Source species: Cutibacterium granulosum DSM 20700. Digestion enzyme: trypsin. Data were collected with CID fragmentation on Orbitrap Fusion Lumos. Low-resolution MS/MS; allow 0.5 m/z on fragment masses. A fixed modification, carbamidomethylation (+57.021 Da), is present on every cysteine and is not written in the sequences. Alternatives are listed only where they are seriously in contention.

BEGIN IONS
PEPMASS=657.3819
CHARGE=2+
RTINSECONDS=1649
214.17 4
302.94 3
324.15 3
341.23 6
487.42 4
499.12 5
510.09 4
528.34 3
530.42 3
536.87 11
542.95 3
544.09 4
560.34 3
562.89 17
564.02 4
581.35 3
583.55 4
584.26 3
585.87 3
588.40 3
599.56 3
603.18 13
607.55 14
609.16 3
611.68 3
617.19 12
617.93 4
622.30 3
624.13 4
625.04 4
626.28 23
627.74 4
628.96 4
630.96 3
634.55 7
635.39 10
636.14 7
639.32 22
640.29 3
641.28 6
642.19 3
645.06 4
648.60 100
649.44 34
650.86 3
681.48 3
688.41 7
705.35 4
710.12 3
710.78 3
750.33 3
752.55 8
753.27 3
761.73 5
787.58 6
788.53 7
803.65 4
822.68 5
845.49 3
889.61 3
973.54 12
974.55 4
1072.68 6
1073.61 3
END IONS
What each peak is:
530.42  y4
688.41  y6
787.58  y7
973.54  y9
1072.68  y10
536.87  y10++
341.23  b3
626.28  b6
324.15  b3-NH3
214.17  a2
648.60  precursor-H2O++
974.55  y9 13C
1073.61  y10 13C
Hits:
#1 QLVGEVSANIRK, 0.99
Mods: none | Precursor error: +2.2 ppm | Bonds covered: 5 of 11 | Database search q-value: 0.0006 | Protein match: Large ribosomal subunit protein uL6 (rplF, U1G9S0) | Protein positions: 141-152 | Neutral mass: 1312.749 Da